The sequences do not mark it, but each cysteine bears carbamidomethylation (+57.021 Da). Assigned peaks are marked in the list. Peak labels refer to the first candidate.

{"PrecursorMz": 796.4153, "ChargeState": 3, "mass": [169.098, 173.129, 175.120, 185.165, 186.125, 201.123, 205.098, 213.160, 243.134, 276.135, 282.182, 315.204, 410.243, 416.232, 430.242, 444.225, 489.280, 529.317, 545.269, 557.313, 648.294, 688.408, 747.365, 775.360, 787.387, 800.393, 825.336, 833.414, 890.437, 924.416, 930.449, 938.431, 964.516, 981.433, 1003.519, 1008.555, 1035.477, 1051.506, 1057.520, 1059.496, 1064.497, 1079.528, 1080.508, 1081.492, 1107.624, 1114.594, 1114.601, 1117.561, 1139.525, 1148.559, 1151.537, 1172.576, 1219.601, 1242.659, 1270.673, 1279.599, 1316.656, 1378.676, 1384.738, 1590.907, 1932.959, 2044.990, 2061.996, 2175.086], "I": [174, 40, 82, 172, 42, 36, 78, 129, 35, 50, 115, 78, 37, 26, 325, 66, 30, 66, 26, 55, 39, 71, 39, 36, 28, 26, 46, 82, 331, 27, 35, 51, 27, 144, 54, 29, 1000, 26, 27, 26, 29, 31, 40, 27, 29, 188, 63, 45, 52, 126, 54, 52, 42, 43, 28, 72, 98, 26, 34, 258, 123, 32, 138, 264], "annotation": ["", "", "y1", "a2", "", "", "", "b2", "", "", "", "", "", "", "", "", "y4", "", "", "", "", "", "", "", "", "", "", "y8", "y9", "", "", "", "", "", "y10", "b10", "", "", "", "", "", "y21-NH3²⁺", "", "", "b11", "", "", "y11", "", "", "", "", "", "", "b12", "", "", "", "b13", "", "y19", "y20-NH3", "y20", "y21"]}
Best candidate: LVLEGGRPGEVYNIGGGTELSNR
Conf.: 99%
PTMs: none
Molecular formula: C102H167N31O35
Calculated mass: 2386.2241 Da
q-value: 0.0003
Source protein: dTDP-glucose 4,6-dehydratase (strE1, A0ABY3YU80)
Position in protein: 231-253
Organism: Streptomyces rimosus
Precursor neutral mass: 2386.224 Da
Order not shown by the fragments: L1-V2, G5-E10, G16-E19, L20-N22

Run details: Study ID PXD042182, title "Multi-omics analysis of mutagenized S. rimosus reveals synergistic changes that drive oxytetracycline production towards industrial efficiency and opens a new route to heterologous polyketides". The sample was prepared from Streptomyces rimosus subsp. rimosus. Experimental condition: material: cells. Digestion protease: trypsin. Note that the instrument was Q Exactive HF. These are deconvoluted peaks, so an ion of higher charge, the precursor included, can appear at its 1+ m/z.